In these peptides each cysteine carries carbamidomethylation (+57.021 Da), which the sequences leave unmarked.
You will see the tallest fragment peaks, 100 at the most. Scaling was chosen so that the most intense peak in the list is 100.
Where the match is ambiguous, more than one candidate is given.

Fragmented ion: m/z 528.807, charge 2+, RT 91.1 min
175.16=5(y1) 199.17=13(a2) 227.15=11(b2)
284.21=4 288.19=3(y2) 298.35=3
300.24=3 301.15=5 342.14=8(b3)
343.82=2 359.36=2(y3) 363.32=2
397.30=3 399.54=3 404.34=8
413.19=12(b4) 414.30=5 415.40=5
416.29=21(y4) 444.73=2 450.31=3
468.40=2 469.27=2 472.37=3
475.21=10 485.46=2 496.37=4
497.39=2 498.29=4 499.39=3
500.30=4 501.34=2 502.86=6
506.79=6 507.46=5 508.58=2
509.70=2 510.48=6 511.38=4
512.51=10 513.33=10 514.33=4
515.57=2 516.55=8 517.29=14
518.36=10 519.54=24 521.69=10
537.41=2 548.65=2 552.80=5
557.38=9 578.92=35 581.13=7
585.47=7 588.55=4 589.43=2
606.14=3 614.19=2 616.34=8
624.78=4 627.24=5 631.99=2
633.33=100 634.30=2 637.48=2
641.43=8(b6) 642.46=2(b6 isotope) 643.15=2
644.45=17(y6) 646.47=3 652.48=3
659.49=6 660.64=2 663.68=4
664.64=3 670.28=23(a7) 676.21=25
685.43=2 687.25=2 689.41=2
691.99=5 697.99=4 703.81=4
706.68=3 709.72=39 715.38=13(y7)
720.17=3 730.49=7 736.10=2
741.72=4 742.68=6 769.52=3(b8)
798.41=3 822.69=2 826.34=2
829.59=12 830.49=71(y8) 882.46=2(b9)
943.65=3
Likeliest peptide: LLDALN(deam)GAIR 98%
PTMs: deamidation on N6
Calculated monoisotopic mass: 1055.5975 Da
Explained intensity: 28%
Bond coverage: 7 of 9
Stretches of unproven order: L5-N6

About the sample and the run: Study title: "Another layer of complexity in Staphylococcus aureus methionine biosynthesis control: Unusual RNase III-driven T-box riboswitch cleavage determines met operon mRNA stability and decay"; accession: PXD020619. Organism of origin: Staphylococcus aureus subsp. aureus str. Newman. Experimental condition: strain: Newman; material: cells; medium: chemically defined medium without methionine; treatment: methionine addition after methionine deprivation; dose: 10 mM methionine; time: 240 min after methionine addition; method: Orbitrap Elite, label-free. Peptides were produced with trypsin as the protease. MS/MS fragmentation: CID. Fragment masses are of low resolution, good to about 0.5 m/z.